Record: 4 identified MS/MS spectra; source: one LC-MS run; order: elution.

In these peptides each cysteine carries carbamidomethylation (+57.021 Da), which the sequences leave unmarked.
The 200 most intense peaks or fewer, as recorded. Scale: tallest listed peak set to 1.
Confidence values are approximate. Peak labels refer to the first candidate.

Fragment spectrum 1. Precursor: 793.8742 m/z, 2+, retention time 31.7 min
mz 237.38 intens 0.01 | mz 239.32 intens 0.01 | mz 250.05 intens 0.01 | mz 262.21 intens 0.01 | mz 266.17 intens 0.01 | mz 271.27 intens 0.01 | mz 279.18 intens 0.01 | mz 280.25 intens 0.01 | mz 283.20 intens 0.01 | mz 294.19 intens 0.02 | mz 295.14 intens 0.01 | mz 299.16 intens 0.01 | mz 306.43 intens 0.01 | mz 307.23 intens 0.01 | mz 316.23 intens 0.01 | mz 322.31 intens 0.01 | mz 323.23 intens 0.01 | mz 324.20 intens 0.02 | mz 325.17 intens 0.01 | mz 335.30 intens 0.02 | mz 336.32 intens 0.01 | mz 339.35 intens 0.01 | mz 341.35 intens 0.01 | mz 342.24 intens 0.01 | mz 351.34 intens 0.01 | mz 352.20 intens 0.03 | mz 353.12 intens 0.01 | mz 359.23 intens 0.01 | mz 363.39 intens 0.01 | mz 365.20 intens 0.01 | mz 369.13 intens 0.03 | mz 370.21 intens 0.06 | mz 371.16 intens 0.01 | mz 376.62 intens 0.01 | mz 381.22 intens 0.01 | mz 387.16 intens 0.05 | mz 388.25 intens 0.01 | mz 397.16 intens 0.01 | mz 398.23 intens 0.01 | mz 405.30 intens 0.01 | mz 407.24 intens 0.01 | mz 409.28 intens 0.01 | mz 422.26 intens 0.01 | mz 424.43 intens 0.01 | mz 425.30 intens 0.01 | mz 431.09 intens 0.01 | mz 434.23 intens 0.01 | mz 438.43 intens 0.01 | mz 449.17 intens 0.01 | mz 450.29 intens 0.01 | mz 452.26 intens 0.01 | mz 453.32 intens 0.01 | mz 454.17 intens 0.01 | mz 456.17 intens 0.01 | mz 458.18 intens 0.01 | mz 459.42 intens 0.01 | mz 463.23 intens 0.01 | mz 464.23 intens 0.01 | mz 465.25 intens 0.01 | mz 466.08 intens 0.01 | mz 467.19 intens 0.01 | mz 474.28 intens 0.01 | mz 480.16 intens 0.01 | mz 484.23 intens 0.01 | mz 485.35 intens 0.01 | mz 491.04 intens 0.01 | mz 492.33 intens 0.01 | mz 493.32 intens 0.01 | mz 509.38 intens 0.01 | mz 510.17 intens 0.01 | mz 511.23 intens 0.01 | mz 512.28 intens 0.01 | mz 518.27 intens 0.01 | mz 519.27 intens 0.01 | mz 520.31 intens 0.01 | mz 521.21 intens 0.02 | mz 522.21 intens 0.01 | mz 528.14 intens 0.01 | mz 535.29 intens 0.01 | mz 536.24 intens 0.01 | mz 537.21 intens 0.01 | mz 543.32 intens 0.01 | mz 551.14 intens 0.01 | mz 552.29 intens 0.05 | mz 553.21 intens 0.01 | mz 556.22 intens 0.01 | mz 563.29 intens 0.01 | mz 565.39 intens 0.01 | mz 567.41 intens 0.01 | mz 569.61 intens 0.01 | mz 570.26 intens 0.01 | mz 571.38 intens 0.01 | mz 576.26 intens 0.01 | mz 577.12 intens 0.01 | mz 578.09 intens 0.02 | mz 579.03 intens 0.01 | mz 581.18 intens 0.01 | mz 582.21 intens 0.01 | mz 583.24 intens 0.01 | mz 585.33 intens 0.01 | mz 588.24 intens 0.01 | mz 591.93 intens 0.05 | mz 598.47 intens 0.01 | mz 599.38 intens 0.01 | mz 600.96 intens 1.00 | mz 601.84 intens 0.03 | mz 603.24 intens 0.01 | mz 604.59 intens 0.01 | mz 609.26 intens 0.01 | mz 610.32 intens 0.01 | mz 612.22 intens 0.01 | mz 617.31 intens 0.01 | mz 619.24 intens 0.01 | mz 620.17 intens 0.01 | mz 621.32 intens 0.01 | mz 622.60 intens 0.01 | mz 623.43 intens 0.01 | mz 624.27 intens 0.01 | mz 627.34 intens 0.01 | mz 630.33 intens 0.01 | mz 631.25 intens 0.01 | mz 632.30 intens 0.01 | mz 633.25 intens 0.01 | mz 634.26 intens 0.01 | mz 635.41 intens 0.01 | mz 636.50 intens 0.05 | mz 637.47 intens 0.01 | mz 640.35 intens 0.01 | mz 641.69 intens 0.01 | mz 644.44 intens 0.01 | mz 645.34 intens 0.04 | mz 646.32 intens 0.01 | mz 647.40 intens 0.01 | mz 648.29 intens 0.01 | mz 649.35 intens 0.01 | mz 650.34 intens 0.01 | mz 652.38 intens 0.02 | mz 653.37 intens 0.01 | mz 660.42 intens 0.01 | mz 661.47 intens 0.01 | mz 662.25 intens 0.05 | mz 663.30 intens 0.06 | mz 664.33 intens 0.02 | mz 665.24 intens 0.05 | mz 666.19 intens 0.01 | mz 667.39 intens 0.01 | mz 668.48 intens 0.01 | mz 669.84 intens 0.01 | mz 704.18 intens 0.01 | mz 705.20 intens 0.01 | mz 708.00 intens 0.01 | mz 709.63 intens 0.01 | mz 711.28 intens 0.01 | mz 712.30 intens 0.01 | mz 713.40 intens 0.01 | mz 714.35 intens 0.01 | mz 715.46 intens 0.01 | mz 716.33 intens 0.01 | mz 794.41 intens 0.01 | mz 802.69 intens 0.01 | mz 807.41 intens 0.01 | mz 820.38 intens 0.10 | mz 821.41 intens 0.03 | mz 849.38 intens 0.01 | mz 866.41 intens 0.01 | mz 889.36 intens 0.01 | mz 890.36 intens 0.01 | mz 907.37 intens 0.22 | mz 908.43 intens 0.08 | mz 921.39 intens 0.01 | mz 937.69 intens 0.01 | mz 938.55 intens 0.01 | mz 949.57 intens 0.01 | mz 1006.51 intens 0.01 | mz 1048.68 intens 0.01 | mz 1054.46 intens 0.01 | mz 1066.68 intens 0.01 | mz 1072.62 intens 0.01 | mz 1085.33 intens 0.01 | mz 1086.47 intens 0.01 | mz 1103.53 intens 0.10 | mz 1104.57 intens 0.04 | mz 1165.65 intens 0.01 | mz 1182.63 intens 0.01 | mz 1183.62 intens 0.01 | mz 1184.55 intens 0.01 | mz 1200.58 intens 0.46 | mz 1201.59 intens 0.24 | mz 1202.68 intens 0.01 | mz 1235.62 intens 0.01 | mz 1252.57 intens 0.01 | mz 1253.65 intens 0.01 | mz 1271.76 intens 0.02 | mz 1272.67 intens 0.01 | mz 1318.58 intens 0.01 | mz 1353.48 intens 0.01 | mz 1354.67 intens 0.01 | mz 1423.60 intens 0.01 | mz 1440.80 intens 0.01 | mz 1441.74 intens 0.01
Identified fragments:
ion	m/z
b5-H2O	369.13
b5-NH3	370.21
b5-NH3 isotope	371.16
b5	387.16
b5 isotope	388.25
y11++	552.29
y12-H2O++	591.93
y12++	600.96
y13++	636.50
b8-H2O	662.25
b8-NH3	663.30
b8-NH3 isotope	664.33
y8	820.38
y8 isotope	821.41
y9	907.37
y9 isotope	908.43
y11	1103.53
y11 isotope	1104.57
y12	1200.58
y12 isotope	1201.59
y13	1271.76
y13 isotope	1272.67
Rank 1: GSGNAPPVSGNQGETSK, 0.90
Mods: none
Residues whose order the peaks leave open: G1-N4, P7-V8, G10-K17

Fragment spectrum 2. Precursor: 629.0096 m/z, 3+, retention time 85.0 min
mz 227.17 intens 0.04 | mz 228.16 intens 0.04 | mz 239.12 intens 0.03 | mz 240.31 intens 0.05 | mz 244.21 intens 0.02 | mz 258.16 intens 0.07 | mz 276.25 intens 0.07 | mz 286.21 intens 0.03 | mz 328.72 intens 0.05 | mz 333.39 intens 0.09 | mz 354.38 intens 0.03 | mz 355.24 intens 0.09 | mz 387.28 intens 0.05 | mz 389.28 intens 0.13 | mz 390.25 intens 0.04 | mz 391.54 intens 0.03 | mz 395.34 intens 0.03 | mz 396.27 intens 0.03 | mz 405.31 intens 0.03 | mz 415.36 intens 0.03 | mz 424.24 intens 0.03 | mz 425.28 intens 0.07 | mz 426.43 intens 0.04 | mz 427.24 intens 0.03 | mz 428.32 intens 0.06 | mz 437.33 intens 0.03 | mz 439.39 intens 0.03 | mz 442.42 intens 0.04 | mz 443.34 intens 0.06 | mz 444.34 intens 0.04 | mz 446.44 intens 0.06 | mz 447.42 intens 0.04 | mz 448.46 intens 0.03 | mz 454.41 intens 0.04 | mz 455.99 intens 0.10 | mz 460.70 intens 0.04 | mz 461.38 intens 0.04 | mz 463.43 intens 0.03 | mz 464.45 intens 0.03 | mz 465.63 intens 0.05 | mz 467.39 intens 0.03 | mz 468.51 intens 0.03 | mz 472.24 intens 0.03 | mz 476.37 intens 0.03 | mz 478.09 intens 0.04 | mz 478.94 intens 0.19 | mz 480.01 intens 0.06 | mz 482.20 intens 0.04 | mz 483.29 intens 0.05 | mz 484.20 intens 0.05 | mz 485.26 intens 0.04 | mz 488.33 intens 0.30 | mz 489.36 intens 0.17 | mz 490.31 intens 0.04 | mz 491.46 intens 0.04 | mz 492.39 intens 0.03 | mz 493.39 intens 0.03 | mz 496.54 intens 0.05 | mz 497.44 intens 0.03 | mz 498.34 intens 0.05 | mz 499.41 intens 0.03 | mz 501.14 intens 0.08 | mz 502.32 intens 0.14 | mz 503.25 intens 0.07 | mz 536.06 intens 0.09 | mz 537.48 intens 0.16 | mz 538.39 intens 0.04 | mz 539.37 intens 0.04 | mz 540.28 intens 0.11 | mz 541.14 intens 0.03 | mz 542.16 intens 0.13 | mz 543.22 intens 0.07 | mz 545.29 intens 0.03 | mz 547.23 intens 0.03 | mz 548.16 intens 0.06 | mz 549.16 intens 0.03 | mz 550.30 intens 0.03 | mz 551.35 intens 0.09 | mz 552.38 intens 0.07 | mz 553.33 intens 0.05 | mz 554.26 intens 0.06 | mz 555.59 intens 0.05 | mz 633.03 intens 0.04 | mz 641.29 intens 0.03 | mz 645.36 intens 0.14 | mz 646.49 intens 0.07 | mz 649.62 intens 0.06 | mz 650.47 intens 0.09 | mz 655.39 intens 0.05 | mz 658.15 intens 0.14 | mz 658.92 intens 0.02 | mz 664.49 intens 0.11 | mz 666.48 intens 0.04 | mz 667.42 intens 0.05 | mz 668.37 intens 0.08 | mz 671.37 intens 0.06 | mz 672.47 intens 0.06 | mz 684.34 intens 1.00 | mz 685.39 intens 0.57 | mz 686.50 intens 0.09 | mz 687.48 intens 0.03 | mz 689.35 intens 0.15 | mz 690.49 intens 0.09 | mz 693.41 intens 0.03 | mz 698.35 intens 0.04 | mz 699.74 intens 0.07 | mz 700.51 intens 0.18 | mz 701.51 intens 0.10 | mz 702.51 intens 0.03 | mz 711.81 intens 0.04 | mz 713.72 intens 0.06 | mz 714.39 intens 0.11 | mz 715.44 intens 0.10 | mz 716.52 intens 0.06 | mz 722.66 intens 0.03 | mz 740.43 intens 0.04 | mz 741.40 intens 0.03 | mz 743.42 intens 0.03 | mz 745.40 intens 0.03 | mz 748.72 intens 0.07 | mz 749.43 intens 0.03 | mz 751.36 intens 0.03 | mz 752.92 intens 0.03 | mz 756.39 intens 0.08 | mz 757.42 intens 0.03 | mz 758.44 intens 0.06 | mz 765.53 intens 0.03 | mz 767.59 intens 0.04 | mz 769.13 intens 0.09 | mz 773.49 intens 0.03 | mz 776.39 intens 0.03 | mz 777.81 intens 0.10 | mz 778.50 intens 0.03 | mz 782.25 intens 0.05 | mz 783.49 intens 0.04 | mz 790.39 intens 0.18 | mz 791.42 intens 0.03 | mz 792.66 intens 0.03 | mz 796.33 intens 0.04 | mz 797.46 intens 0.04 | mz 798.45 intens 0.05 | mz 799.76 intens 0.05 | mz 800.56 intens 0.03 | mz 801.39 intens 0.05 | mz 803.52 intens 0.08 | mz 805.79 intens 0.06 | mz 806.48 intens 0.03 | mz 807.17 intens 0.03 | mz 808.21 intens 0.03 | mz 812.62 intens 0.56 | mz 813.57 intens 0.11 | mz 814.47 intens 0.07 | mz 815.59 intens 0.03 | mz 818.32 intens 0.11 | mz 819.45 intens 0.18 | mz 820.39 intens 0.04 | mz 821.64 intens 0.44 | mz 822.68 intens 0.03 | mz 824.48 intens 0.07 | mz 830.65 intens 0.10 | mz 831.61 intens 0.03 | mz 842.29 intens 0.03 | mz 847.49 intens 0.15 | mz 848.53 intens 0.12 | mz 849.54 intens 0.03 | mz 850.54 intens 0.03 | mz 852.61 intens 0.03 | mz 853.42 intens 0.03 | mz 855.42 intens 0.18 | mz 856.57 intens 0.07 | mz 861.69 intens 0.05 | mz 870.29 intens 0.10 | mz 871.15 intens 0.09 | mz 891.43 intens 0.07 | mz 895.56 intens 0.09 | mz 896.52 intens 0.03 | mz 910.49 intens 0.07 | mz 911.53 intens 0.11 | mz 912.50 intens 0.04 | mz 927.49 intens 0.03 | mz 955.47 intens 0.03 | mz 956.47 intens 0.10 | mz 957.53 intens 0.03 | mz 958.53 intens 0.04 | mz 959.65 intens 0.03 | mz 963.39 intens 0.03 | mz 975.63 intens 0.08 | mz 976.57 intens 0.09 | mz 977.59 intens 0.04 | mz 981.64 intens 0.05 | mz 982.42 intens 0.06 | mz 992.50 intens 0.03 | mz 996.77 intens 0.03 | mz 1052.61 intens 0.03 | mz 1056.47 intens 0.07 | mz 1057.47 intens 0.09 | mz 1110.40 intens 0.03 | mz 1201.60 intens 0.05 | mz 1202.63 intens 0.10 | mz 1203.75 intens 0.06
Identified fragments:
ion	m/z
y2	276.25
y3	389.28
y3 isotope	390.25
b4	443.34
b8++	455.99
y4	488.33
y11++	658.15
b6	684.34
b6 isotope	685.39
y6	700.51
y6 isotope	701.51
y7	847.49
b8	910.49
y8	975.63
Rank 1: KQGEQIPEQM(ox)IVVLEK, 0.99
Mods: oxidation on M10
Residues whose order the peaks leave open: K1-E4, P7-E8, I11-V12, E15-K16

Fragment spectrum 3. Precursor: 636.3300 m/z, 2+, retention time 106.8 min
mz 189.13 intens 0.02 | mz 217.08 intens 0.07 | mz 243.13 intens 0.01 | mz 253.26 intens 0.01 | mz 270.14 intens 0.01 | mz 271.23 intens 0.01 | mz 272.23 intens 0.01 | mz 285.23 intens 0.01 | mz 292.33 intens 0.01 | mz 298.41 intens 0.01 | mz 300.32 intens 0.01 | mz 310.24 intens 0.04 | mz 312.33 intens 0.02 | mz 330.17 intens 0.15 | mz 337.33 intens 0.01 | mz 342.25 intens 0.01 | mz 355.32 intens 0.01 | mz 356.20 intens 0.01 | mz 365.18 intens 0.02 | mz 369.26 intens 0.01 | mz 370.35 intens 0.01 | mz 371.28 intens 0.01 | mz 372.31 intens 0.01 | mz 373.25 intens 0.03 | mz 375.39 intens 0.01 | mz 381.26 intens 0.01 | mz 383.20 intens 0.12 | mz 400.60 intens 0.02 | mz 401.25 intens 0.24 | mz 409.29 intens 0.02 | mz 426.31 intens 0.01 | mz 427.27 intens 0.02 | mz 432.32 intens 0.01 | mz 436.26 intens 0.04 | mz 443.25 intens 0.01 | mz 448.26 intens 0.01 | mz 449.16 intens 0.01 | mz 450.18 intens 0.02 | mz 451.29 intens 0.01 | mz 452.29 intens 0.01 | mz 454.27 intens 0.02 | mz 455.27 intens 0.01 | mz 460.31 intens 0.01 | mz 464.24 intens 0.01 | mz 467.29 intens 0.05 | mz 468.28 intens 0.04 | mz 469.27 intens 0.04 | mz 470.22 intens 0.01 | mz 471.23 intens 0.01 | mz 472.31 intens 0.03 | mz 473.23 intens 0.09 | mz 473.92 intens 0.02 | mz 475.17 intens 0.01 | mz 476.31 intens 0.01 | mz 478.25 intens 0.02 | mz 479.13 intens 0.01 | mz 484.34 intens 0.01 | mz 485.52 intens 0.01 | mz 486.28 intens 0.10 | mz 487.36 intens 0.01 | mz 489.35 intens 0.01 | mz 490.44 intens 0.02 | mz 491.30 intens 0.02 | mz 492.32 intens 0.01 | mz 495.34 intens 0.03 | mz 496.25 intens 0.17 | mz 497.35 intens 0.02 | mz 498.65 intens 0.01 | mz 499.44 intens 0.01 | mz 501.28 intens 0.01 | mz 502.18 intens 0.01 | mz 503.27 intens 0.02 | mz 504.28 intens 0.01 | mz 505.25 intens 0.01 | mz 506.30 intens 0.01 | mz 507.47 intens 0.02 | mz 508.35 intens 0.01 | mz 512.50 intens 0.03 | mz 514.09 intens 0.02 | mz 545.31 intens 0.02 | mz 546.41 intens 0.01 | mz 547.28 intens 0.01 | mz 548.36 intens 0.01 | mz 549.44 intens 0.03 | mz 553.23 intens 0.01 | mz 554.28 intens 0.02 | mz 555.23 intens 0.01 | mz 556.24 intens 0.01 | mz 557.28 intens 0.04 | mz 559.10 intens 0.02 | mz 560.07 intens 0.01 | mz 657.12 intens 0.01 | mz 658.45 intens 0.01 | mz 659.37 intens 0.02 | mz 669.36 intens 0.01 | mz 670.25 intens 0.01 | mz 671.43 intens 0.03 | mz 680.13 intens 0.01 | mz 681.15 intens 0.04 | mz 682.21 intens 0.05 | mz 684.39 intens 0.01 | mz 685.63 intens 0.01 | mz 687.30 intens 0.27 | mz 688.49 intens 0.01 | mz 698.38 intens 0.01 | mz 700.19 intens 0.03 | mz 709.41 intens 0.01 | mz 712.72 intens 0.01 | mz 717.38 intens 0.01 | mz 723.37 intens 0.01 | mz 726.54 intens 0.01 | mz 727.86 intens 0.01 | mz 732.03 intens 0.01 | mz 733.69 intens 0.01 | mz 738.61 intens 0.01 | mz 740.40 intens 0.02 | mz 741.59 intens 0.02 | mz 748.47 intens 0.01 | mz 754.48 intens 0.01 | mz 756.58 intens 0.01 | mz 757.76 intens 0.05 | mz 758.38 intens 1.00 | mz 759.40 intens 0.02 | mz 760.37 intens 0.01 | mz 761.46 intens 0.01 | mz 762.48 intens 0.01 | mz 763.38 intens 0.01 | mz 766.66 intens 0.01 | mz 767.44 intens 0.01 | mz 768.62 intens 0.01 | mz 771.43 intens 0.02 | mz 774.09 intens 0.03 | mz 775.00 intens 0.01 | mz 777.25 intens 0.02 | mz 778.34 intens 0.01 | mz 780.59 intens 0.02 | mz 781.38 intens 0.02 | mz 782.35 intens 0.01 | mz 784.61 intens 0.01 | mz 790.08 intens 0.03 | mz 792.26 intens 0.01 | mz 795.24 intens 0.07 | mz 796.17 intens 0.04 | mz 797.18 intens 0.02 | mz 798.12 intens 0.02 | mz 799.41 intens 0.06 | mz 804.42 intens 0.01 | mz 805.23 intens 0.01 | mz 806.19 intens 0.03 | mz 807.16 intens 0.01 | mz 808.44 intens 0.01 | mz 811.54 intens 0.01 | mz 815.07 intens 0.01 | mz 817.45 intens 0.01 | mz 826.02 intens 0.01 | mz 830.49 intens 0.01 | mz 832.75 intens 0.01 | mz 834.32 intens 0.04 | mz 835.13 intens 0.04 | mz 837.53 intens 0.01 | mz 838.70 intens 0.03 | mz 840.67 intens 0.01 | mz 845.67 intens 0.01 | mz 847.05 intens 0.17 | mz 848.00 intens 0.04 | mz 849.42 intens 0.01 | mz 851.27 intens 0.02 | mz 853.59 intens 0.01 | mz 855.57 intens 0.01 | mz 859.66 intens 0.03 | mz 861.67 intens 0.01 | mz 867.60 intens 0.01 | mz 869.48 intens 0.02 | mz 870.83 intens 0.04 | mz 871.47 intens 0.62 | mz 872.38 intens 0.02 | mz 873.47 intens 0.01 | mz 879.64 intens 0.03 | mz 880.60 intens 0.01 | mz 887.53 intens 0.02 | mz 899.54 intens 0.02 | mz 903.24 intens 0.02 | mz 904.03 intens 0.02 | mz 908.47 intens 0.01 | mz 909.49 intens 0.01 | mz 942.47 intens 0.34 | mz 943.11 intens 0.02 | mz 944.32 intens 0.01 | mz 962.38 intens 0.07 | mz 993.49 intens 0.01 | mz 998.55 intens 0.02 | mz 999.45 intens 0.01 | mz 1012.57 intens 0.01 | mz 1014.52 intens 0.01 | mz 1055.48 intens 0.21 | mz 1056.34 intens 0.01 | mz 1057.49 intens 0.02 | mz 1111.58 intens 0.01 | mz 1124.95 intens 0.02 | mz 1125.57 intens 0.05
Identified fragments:
ion	m/z
b2	217.08
y2	310.24
b3	330.17
a4	373.25
b4-H2O	383.20
b4	401.25
y7++	436.26
y3	473.23
a5	486.28
b5-H2O	496.25
b5-H2O isotope	497.35
a6	557.28
y5	687.30
y5 isotope	688.49
y6	758.38
y6 isotope	759.40
b8-H2O	781.38
b8-H2O isotope	782.35
b8	799.41
y7	871.47
y7 isotope	872.38
y8	942.47
b9	962.38
y9	1055.48
y9 isotope	1056.34
b10	1125.57
Rank 1: SELAIADVYYK, 0.99
Mods: none
Residues whose order the peaks leave open: S1-E2, D7-V8

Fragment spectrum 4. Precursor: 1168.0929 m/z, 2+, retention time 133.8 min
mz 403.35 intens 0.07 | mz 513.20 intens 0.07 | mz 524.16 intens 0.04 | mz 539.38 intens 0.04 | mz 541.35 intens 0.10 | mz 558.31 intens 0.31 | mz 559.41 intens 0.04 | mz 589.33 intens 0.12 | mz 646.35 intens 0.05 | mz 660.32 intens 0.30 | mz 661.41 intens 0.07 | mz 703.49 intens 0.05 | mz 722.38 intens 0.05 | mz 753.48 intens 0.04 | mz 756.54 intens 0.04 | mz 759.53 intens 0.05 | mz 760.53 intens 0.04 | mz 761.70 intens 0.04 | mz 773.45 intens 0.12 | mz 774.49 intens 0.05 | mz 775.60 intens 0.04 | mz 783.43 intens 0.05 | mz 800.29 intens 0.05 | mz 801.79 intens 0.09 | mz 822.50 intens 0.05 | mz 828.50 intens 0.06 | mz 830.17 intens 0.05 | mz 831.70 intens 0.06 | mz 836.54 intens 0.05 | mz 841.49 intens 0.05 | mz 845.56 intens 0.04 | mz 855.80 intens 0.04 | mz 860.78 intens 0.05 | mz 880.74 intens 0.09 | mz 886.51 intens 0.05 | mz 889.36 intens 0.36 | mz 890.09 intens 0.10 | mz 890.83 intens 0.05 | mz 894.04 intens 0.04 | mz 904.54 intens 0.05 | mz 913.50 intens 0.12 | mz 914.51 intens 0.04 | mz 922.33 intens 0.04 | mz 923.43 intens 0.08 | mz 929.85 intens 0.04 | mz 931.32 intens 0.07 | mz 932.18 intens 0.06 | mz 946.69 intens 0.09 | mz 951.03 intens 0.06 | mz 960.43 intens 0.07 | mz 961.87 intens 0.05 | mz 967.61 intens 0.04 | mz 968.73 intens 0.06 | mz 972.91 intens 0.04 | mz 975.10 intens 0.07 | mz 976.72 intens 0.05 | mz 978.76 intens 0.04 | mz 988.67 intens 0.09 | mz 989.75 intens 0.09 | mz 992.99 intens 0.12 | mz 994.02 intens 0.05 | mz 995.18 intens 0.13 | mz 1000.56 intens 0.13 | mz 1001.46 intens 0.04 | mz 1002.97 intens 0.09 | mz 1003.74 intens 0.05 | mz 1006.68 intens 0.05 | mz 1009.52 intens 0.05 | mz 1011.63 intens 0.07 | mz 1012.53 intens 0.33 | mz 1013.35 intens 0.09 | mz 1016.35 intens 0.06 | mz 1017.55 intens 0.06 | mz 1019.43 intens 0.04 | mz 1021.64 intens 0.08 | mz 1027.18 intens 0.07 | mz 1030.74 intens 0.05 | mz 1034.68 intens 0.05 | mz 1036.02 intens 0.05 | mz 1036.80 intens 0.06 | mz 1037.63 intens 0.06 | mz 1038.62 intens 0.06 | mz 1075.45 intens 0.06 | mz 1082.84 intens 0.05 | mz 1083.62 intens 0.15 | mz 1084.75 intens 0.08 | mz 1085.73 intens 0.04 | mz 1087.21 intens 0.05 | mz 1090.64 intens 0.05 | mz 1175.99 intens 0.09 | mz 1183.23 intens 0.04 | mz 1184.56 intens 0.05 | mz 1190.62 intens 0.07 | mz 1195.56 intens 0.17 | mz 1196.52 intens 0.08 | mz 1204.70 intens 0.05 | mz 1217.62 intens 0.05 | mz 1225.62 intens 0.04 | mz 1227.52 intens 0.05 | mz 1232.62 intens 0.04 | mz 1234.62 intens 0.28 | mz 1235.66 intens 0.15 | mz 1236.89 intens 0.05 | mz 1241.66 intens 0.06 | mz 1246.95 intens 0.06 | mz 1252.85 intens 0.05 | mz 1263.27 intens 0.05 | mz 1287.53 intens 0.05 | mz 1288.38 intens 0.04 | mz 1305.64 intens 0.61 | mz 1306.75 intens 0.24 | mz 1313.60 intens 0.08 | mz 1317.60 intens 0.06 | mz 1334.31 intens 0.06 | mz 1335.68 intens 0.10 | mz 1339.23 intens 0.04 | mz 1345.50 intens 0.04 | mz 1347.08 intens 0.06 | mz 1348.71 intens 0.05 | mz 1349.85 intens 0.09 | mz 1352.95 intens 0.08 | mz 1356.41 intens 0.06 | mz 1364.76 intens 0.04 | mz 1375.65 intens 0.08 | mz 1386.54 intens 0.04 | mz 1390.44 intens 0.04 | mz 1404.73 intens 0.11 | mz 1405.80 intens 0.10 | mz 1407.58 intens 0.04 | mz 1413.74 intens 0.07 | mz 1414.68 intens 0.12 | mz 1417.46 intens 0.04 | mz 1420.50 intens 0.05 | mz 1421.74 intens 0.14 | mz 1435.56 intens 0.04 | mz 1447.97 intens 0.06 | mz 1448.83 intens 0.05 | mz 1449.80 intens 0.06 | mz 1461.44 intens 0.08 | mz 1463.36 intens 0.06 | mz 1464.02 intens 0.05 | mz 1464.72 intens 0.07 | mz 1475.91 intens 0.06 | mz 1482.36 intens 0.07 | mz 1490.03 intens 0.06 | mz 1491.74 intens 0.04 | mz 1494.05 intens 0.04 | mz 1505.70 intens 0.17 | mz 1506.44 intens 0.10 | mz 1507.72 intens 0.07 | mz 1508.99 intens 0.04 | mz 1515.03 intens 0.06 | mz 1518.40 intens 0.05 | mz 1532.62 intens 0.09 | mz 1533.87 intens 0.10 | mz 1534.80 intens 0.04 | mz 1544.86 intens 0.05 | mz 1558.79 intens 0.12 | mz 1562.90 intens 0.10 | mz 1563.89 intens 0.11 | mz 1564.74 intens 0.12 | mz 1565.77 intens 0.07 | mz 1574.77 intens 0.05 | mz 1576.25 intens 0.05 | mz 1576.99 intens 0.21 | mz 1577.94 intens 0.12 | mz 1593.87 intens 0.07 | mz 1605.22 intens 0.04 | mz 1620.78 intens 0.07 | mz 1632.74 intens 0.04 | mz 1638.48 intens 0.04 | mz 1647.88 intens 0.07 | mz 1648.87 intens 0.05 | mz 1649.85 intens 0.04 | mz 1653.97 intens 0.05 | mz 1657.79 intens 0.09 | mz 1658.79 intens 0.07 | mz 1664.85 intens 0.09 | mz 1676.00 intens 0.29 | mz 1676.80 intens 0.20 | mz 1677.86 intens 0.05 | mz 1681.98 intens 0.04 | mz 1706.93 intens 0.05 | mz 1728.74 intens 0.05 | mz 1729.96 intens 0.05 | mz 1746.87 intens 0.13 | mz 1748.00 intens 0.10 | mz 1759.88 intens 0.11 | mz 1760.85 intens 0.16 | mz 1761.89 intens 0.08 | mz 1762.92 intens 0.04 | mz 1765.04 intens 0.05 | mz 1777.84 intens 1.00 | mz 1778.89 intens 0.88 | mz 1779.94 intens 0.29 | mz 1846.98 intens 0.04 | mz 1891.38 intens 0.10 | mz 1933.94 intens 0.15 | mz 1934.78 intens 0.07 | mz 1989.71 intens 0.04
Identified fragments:
ion	m/z
y3	403.35
y5	589.33
b7	646.35
y6	660.32
y6 isotope	661.41
y7	773.45
y7 isotope	774.49
y8	886.51
b10-H2O	913.50
b10-H2O isotope	914.51
y9	1000.56
y9 isotope	1001.46
b11-H2O	1012.53
b11-H2O isotope	1013.35
b12-H2O	1083.62
b12-H2O isotope	1084.75
y11-NH3	1217.62
y11	1234.62
y11 isotope	1235.66
y12	1305.64
y12 isotope	1306.75
b14-H2O	1317.60
b14	1335.68
y13	1404.73
y13 isotope	1405.80
y14	1505.70
y15-H2O	1558.79
b16	1562.90
b16 isotope	1563.89
b17-H2O	1657.79
b18	1746.87
b18 isotope	1748.00
y17	1760.85
y17 isotope	1761.89
Rank 1: GAM(ox)LADAIATVASM(ox)NLIAGELDR, 0.99
Mods: oxidation on M3 and oxidation on M14
Residues whose order the peaks leave open: G1-D6, I8-A9, S13-M14, G19-E20, L21-R23

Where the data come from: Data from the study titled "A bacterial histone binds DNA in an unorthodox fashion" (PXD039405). Protease: trypsin. The method of fragmentation was CID. MS2 resolution: low (0.5 m/z tolerance).